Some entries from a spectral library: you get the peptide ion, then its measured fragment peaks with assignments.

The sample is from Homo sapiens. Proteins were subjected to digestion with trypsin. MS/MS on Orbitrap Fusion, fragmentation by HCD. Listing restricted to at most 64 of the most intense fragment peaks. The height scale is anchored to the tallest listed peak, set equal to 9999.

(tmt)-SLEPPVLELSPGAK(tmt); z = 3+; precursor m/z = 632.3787
120.080  2834, 124.767  330, 136.075  5751, 157.097  717, 169.133  674,
173.148  413, 175.154  457, 201.122  578 internal-LS, 215.139  551 internal-LE-CO, 225.122  473 internal-LE-H2O,
225.158  771, 226.249  596, 226.280  2439, 230.169  6083 intact tag, 231.176  462,
243.133  1839 internal-LE, 245.076  387, 280.168  664, 285.118  578, 294.180  686 internal-PPV,
301.196  1953 y4²⁺, 317.200  685 b1, 328.692  3093, 376.275  4321 y1, 377.220  2090,
407.263  734 internal-PPVL, 426.756  637, 430.285  1698 b2, 444.297  1154, 447.312  2163 y2,
486.323  522 y3-H2O, 487.308  908 y3-NH3, 490.318  481, 497.268  757, 504.333  5561 y3,
533.273  450, 536.303  972 internal-PPVLE, 543.347  474, 553.814  665, 556.378  793,
557.388  2307, 559.326  9999 b3, 571.365  2059, 573.358  400, 600.372  574,
601.385  9486 y4, 601.508  572, 605.345  539, 645.398  526, 656.379  3386 b4,
657.393  900, 668.398  549, 688.414  2761 y5, 718.428  738, 719.442  641,
766.519  665, 767.516  1861, 787.454  889, 805.460  995, 806.470  1243,
824.500  1470 a6, 852.500  5761 b6, 965.585  1014 b7, 1094.618  1576 b8
Estimated probability: 99%

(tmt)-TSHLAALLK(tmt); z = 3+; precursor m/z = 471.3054
133.042  398, 136.075  439, 147.113  381, 157.133  639 internal-LA-CO, 165.054  283,
173.149  344, 175.240  337, 185.128  806 internal-LA, 226.271  1888, 230.169  2788 intact tag,
248.180  317, 251.816  259, 255.157  362, 256.164  600 internal-LAA, 264.160  7563,
269.151  795 b3-H2O²⁺, 278.157  8339 b3²⁺, 280.171  282, 297.598  271, 301.207  270,
320.701  1383, 330.232  413, 331.219  778 b1, 334.699  3803 b4²⁺, 338.184  365 internal-SHL,
356.221  498, 358.228  2301, 359.212  390, 361.213  281 b5-H2O²⁺, 370.218  3813 b5²⁺,
376.275  5395 y1, 394.477  280, 400.236  453 b2-H2O, 402.253  542, 405.735  1420 b6²⁺,
415.296  292, 417.260  355, 418.249  4370 b2, 443.315  360, 489.271  698,
489.357  6113 y2, 521.327  287, 527.314  1974 a3, 531.317  291, 537.296  729 b3-H2O,
549.319  978, 554.303  377, 555.308  9999 b3, 602.442  2368 y3, 662.401  334,
668.395  563 b4, 673.478  2666 y4, 744.513  1770 y5, 810.463  411 b6, 857.607  333 y6,
1031.527  319
Estimated probability: 99%

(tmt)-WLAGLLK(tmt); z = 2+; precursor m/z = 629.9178
120.080  305, 123.324  213, 161.546  216, 173.149  1053, 175.155  394,
176.159  551, 186.152  551, 188.159  568, 194.422  173, 226.264  1446,
230.169  9999 intact tag, 242.149  673 internal-LAG, 262.131  220, 355.234  402 internal-LAGL, 376.274  3862 y1,
388.254  2149 a1, 415.254  321, 416.248  4770 b1, 489.358  2680 y2, 501.337  835 a2,
529.333  2074 b2, 601.441  195, 602.441  2219 y3, 621.401  218 parent-NH3²⁺, 657.390  3257 b4,
712.489  507, 713.473  752 y5-NH3, 730.501  2290 y5, 742.479  634 a5, 770.472  1929 b5,
843.585  2673 y6, 883.562  1100 b6, 901.557  334, 1029.660  1004, 1083.653  225,
1086.711  323, 1100.704  1439, 1101.696  1744, 1103.704  2822, 1104.710  2890
Estimated probability: 98%

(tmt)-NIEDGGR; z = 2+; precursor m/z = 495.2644
136.076  729, 158.092  2257 y1-NH3, 173.149  667, 175.119  5268 y1, 175.156  601,
186.088  483, 186.153  613, 188.159  1121, 226.271  388, 229.128  563,
230.170  9999 intact tag, 246.156  485, 247.197  449, 248.180  1423, 273.212  653,
289.162  1410 y3, 315.259  994, 331.215  352, 343.172  406, 343.254  983,
344.211  705 b1, 345.197  1468, 376.276  1881, 388.241  350, 400.276  643,
418.248  427, 429.302  328 a2, 429.777  553, 430.780  659, 433.298  469,
446.244  1066, 457.300  569 b2, 463.766  998, 473.287  548, 485.791  430,
486.303  864, 487.266  378, 500.342  351, 528.333  1344, 529.329  437,
544.366  1173, 575.284  907, 586.339  358 b3, 601.390  550, 614.334  361,
629.395  659, 645.417  915, 646.317  1500 y6, 688.366  401, 701.368  678 b4,
743.425  1183, 759.405  788, 760.440  620, 787.447  336, 788.451  393,
813.451  391, 814.453  1179, 816.439  1014, 817.457  603, 818.479  402,
830.454  1178, 831.454  3877, 832.458  4601, 836.448  784
Estimated probability: 95%

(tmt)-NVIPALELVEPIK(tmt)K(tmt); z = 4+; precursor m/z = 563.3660
120.081  229, 141.102  584 internal-PA-CO, 159.091  188, 169.097  1210 internal-PA, 183.149  280,
185.164  548 internal-VI-CO, 201.123  314 internal-VE-CO, 213.159  455 internal-VI, 215.139  790 internal-LE-CO, 226.271  630,
229.118  339 internal-VE, 230.170  1897 intact tag, 243.133  1366 internal-LE, 278.686  581, 282.182  630 internal-IPA,
315.228  318 y4³⁺, 327.211  743, 342.202  236 internal-ELV, 344.212  1482 b1, 362.732  552,
367.270  918 y2²⁺, 376.275  1136 y1, 383.229  188, 411.223  934 internal-PALE, 415.286  1037 a2,
419.271  395, 423.810  453 y3²⁺, 442.283  268, 443.281  4387 b2, 471.837  747,
472.338  9999 y4²⁺, 527.855  1221 y5-H2O²⁺, 536.358  277, 536.859  3930 y5²⁺, 555.358  296,
556.364  6899 b3, 576.406  190, 577.400  241, 586.393  3286 y6²⁺, 642.934  1460 y7²⁺,
653.418  260 b4, 696.457  417 a5, 698.453  362 y8-H2O²⁺, 707.455  998 y8²⁺, 723.450  198,
724.453  4743 b5, 733.533  326 y2, 764.001  196 y9²⁺, 785.537  323, 786.541  779,
787.545  849, 837.541  1153 b6, 897.576  219, 898.570  232, 915.581  259,
938.594  189, 943.668  917 y4, 966.581  2344 b7, 1014.653  336, 1015.641  229,
1016.675  211, 1017.665  204, 1072.710  320 y5, 1079.672  283 b8
Estimated probability: 99%